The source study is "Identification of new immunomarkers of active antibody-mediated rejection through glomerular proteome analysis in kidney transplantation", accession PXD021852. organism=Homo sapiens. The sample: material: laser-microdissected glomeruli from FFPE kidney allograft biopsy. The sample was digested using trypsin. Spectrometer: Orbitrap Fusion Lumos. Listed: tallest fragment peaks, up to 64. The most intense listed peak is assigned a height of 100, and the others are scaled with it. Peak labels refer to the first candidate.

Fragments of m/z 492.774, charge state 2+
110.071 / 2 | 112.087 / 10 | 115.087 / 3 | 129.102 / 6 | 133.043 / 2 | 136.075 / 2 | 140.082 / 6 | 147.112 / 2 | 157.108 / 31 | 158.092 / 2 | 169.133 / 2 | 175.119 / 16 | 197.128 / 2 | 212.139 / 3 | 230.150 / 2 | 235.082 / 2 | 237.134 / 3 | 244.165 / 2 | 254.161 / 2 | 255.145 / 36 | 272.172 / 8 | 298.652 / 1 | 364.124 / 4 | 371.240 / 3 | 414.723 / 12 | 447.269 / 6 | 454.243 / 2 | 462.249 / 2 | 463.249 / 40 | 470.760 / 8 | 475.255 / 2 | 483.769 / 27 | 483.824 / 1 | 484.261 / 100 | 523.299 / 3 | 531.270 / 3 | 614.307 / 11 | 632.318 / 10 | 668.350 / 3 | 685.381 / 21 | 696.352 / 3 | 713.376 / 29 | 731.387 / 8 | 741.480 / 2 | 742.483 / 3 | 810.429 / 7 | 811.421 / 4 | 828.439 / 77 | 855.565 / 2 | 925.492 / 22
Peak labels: 175.119 (y1 +R), 272.172 (y2 +P), 371.240 (y3 +V), 531.270 (y4 +C[+57.0215]), 632.318 (y5 +T), 731.387 (y6 +V), 828.439 (y7 +P), 414.723 (y7^2+), 254.161 (b2 +RP), 614.307 (b5 +VTC[+57.0215]), 713.376 (b6 +V), 810.429 (b7 +P), 157.108 (y1-H2O), 158.092 (y1-NH3), 255.145 (y2-NH3), 237.134 (b2-NH3), 298.652 (b5-H2O^2+), 696.352 (b6-NH3), 685.381 (a6), 483.769 (p-H2O^2+), 484.261 (p-NH3^2+), 169.133 (internal PV-CO), 197.128 (internal PV), 112.087 (imm. R-NH3), 133.043 (imm. C(cam))
Matches:
* RPVTC[+57.0215]VPR: 99%
Molecular formula: C41H73N15O11S | Matched intensity: 76% | Backbone bonds with an ion: 7 of 7 | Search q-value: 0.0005